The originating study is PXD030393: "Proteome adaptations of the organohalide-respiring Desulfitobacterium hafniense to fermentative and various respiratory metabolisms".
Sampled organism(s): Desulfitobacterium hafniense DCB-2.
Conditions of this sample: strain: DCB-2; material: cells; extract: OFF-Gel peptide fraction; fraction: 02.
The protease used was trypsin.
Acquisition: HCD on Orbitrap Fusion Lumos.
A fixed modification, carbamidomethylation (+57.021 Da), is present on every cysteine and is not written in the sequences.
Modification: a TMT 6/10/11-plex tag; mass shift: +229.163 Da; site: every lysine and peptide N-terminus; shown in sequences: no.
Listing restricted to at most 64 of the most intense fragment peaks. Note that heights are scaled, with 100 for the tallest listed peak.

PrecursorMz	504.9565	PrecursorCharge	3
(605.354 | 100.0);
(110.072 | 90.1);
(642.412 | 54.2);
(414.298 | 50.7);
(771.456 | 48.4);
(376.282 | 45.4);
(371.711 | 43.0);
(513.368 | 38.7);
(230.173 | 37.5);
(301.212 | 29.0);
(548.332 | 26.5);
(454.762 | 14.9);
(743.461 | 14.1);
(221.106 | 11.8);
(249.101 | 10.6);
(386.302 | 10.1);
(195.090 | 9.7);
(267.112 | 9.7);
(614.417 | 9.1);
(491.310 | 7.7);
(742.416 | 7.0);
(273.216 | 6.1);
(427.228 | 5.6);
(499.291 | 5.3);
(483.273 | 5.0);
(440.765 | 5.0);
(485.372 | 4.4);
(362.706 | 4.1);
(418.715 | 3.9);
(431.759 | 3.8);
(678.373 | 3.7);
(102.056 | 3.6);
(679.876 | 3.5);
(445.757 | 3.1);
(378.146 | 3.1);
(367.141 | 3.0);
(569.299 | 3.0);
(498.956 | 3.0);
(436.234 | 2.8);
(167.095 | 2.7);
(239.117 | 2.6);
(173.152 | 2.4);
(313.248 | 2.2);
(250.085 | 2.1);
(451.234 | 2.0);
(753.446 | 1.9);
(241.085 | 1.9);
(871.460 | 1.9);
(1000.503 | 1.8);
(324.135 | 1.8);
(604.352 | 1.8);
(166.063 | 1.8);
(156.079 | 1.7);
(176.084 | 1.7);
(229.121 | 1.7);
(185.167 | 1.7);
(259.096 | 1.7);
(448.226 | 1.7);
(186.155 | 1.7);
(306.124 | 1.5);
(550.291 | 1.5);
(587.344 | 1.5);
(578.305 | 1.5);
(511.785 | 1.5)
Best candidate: AIVEEHGGDK
Estimated probability: 99%
Alternatives: none in contention
PTMs: only the fixed ones | Elemental formula: C60[13C]8H111N15[15N]2O21 | Explained intensity: 93% | Bond coverage: 9 of 9 | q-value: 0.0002 | Taxon: Desulfitobacterium hafniense | Observed mass: 1511.848 Da | Residues the ladder does not order: none
Explained peaks:
102.056	imm E
110.072	imm H
167.095	internal-HG-CO
195.090	internal-HG
229.121	internal-VE
230.173	tag ion
239.117	internal-EH-CO
241.085	internal-EE-H2O
249.101	internal-EH-H2O
259.096	internal-EE
267.112	internal-EH
273.216	a_1
301.212	b_1
306.124	internal-EHG-H2O
324.135	internal-EHG
362.706	y_5-H2O^2
367.141	internal-HGGD
371.711	y_5^2
376.282	y_1
386.302	a_2
414.298	b_2
427.228	y_6-H2O^2
436.234	y_6^2
445.757	b_6-H2O^2
454.762	b_6^2
483.273	b_7^2
485.372	a_3
491.310	y_2
498.956	precursor-H2O^3
499.291	precursor-H2O^3 iso1
511.785	b_8^2
513.368	b_3
548.332	y_3
550.291	y_8^2
569.299	b_9^2
587.344	y_4-H2O
605.354	y_4
614.417	a_4
642.412	b_4
742.416	y_5
743.461	a_5
753.446	b_5-H2O
771.456	b_5
871.460	y_6
1000.503	y_7